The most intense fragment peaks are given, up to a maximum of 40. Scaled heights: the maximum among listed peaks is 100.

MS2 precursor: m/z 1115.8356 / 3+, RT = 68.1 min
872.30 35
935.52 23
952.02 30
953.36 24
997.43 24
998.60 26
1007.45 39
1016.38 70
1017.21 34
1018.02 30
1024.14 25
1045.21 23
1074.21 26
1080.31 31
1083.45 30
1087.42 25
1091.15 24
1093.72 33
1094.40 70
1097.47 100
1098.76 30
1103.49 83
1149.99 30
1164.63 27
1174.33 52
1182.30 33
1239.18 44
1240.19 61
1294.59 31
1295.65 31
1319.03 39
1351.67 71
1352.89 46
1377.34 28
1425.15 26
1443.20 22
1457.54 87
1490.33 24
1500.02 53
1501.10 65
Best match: ESESC[+57.0215]DC[+57.0215]LQGFQ[+0.9840]LTHSLGGGTGSGM[+15.9949]GTLLISK as its M+1 isotope
Est. probability: 0.70
Next best: ESESC[+57.0215]DC[+57.0215]LQ[+0.9840]GFQLTHSLGGGTGSGM[+15.9949]GTLLISK as its M+1 isotope, 0.15
Fragment matches (first sequence): 935.52 y9; 952.02 y20²⁺; 953.36 a8; 997.43 b17²⁺; 1016.38 y21²⁺; 1074.21 b20-H2O²⁺; 1239.18 y25²⁺; 1294.59 y14; 1319.03 y26²⁺; 1351.67 y15; 1443.20 b28²⁺; 1500.02 b29²⁺ or y29²⁺

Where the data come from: The sample is from Mus musculus. The peptides result from digestion with trypsin. Spectra were recorded on Orbitrap Exploris 480 using CID fragmentation. Fragment tolerance: 0.5 m/z.